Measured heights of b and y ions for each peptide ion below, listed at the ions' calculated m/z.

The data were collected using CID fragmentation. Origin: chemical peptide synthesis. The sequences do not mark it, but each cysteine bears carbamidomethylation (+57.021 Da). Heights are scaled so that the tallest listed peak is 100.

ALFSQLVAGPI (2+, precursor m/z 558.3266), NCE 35
(185.128,2) <b2>
(229.155,34) <y2>
(286.176,32) <y3>
(332.197,12) <b3>
(357.213,66) <y4>
(419.229,7) <b4>
(456.282,56) <y5>
(547.287,27) <b5>
(569.366,29) <y6>
(660.372,56) <b6>
(697.424,5) <y7>
(759.440,100) <b7>
(784.456,17) <y8>
(830.477,59) <b8>
(887.499,22) <b9>
(984.551,20) <b10>

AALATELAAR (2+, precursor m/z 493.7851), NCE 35
(175.119,9) <y1>
(246.156,44) <y2>
(256.166,28) <b3>
(317.193,34) <y3>
(327.203,39) <b4>
(330.687,2) <y6++>
(422.748,66) <y8++>
(428.250,19) <b5>
(430.277,33) <y4>
(458.267,5) <y9++>
(557.293,20) <b6>
(559.320,36) <y5>
(660.367,100) <y6>
(670.377,27) <b7>
(731.405,64) <y7>
(741.414,41) <b8>
(812.451,14) <b9>
(844.489,27) <y8>

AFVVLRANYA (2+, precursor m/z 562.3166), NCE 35
(219.113,20) <b2>
(253.118,22) <y2>
(318.181,26) <b3>
(367.161,4) <y3>
(379.240,4) <b7++>
(403.730,3) <y7++>
(417.250,17) <b4>
(436.261,10) <b8++>
(438.198,7) <y4>
(453.264,10) <y8++>
(517.793,100) <b9++>
(526.798,6) <y9++>
(530.334,17) <b5>
(594.299,29) <y5>
(686.435,23) <b6>
(707.383,38) <y6>
(757.472,13) <b7>
(806.452,43) <y7>
(871.515,39) <b8>
(905.520,30) <y8>

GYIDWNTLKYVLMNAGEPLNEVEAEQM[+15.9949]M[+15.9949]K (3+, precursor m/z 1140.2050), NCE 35
(441.184,3) <y3>
(569.242,12) <y4>
(635.282,9) <b5>
(677.346,3) <b11++>
(698.285,9) <y5>
(725.831,52) <y12++>
(733.888,5) <b12++>
(749.325,3) <b6>
(769.322,22) <y6>
(790.353,7) <y13++>
(799.408,3) <b13++>
(818.863,14) <y14++>
(850.373,3) <b7>
(854.382,7) <y15++>
(856.429,5) <b14++>
(891.948,14) <b15++>
(898.365,29) <y7>
(911.403,16) <y16++>
(920.459,2) <b16++>
(963.457,9) <b8>
(976.924,26) <y17++>
(984.980,28) <b17++>
(997.433,19) <y8>
(1033.506,14) <b18++>
(1090.048,7) <b19++>
(1091.552,10) <b9>
(1126.475,9) <y9>
(1164.531,5) <y20++>
(1211.591,3) <b21++>
(1228.579,3) <y21++>
(1240.518,24) <y10>
(1254.615,7) <b10>
(1261.125,14) <b22++>
(1285.121,3) <y22++>
(1325.646,21) <b23++>
(1335.645,7) <y23++>
(1353.684,29) <b11>
(1361.165,7) <b24++>
(1392.666,3) <y24++>
(1425.686,12) <b25++>
(1450.655,100) <y12>
(1466.768,33) <b12>
(1485.706,3) <y25++>
(1489.716,14) <b26++>
(1563.233,3) <b27++>
(1579.698,7) <y13>
(1597.808,19) <b13>
(1599.761,9) <y27++>
(1636.719,19) <y14>
(1707.756,3) <y15>
(1711.851,3) <b14>
(1782.888,9) <b15>
(1821.799,3) <y16>
(1839.910,3) <b16>
(1952.840,2) <y17>
(1968.952,16) <b17>

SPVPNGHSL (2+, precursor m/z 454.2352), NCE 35
(132.102,5) <y1>
(185.092,8) <b2>
(219.134,83) <y2>
(284.160,33) <b3>
(312.659,8) <y6++>
(345.172,3) <b7++>
(356.193,3) <y3>
(362.193,28) <y7++>
(388.688,93) <b8++>
(410.719,7) <y8++>
(413.214,3) <y4>
(527.257,2) <y5>
(624.310,100) <y6>
(689.337,8) <b7>
(723.378,8) <y7>
(776.369,15) <b8>

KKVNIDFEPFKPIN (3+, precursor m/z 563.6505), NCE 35
(235.658,3) <b4++>
(343.198,5) <y3>
(349.713,13) <b6++>
(358.211,80) <y6++>
(422.732,2) <y7++>
(423.248,6) <b7++>
(470.309,5) <b4>
(471.293,5) <y4>
(487.769,100) <b8++>
(496.266,8) <y8++>
(536.295,7) <b9++>
(583.393,7) <b5>
(610.322,3) <y10++>
(618.361,6) <y5>
(673.877,9) <b11++>
(698.420,25) <b6>
(715.414,85) <y6>
(716.877,28) <y12++>
(722.403,4) <b12++>
(778.945,41) <b13++>
(780.925,3) <y13++>
(844.456,6) <y7>
(845.488,8) <b7>
(974.531,29) <b8>
(991.525,3) <y8>

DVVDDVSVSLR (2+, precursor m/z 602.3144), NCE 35
(175.119,2) <y1>
(215.103,30) <b2>
(288.203,14) <y2>
(314.171,20) <b3>
(375.235,84) <y3>
(429.198,13) <b4>
(474.303,31) <y4>
(495.267,72) <y9++>
(544.225,19) <b5>
(561.336,92) <y5>
(643.293,52) <b6>
(660.404,23) <y6>
(730.325,21) <b7>
(775.431,26) <y7>
(829.394,24) <b8>
(890.458,100) <y8>
(916.426,12) <b9>
(989.526,90) <y9>
(1029.510,3) <b10>

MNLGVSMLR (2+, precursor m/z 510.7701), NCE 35
(175.119,6) <y1>
(246.091,56) <b2>
(288.203,14) <y2>
(303.176,4) <y5++>
(331.686,6) <y6++>
(359.175,44) <b3>
(388.228,12) <y7++>
(416.196,12) <b4>
(419.243,16) <y3>
(445.250,16) <y8++>
(506.276,82) <y4>
(602.297,6) <b6>
(605.344,20) <y5>
(662.365,100) <y6>
(733.337,4) <b7>
(775.449,76) <y7>
(846.421,4) <b8>
(889.492,16) <y8>

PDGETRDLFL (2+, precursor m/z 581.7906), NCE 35
(213.087,11) <b2>
(270.108,5) <b3>
(279.170,20) <y2>
(386.167,14) <b7++>
(399.151,11) <b4>
(442.709,20) <b8++>
(500.199,11) <b5>
(507.281,30) <y4>
(516.243,100) <b9++>
(533.264,7) <y9++>
(656.300,11) <b6>
(663.382,7) <y5>
(764.430,32) <y6>
(771.327,18) <b7>
(884.411,52) <b8>
(893.473,5) <y7>
(950.494,32) <y8>
(1031.479,16) <b9>
(1065.521,18) <y9>

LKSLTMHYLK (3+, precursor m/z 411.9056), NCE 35
(130.602,2) <y2++>
(147.113,2) <y1>
(242.186,7) <b2>
(260.197,1) <y2>
(280.663,2) <y4++>
(346.183,2) <y5++>
(396.707,8) <y6++>
(406.228,38) <b7++>
(423.260,4) <y3>
(453.249,4) <y7++>
(487.760,15) <b8++>
(496.765,100) <y8++>
(543.350,2) <b5>
(544.302,6) <b9++>
(560.319,19) <y4>
(691.360,3) <y5>
(792.407,6) <y6>

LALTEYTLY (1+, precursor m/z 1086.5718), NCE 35
(399.260,1) <b4>
(528.303,5) <b5>
(559.276,4) <y4>
(688.319,2) <y5>
(691.366,19) <b6>
(789.367,4) <y6>
(792.414,43) <b7>
(902.451,4) <y7>
(905.498,100) <b8>

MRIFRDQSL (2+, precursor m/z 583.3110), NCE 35
(219.134,2) <y2>
(288.149,8) <b2>
(352.705,8) <b5++>
(410.218,100) <b6++>
(474.248,8) <b7++>
(517.764,11) <b8++>
(548.301,6) <b4>
(618.321,4) <y5>
(765.389,11) <y6>
(819.429,5) <b6>
(878.473,20) <y7>

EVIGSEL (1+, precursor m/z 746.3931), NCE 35
(261.145,2) <y2>
(342.202,6) <b3>
(348.177,3) <y3>
(399.224,8) <b4>
(405.198,15) <y4>
(486.256,13) <b5>
(518.282,100) <y5>
(615.298,54) <b6>
(617.350,2) <y6>

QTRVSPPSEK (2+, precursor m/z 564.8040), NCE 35
(363.187,8) <y3>
(386.215,8) <b3>
(427.230,8) <b8++>
(450.251,15) <y8++>
(460.240,31) <y4>
(485.283,15) <b4>
(491.751,38) <b9++>
(500.775,23) <y9++>
(572.315,62) <b5>
(644.325,15) <y6>
(743.393,8) <y7>
(766.421,15) <b7>
(853.453,31) <b8>
(982.495,100) <b9>
(1000.542,23) <y9>